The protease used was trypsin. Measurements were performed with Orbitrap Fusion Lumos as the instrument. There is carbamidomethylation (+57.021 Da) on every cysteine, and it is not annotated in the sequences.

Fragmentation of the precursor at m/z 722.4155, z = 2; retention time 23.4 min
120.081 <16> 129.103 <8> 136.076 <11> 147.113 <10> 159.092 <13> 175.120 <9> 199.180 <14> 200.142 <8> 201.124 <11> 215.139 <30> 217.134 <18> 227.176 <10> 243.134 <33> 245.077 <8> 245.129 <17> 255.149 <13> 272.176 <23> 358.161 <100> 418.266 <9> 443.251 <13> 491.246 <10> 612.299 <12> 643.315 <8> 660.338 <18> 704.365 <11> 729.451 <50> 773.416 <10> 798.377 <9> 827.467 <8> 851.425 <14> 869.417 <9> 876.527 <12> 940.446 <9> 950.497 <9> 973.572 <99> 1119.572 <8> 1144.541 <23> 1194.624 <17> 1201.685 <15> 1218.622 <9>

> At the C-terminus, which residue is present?
That is lysine (K).

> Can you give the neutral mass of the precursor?
The neutral mass is 1442.816 Da, from (m/z − 1.00728) × 2.

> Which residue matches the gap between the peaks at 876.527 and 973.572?
A residue mass of 97.053, that of proline (P), matches the observed gap of 97.045.

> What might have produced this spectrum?
LEDLPFPTLSALK [90%]

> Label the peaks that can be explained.
120.081  imm(F)
129.103  y1-H2O+
147.113  y1+
201.124  internal-LS
215.139  a2+
217.134  internal-PF-CO
243.134  b2+
245.077  internal-ED
245.129  internal-PF
358.161  b3+
418.266  y4+
729.451  y7+
876.527  y8+
973.572  y9+
1201.685  y11+

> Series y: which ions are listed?
y1, y4, y7, y8, y9 and y11.

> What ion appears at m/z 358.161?
m/z 358.161 is assigned as b3+, that is, the first 3 residues (LED), charge 1+.

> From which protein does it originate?
Fatty acid oxidation complex subunit alpha (fadB, Q9KNI1), residues 98 to 110.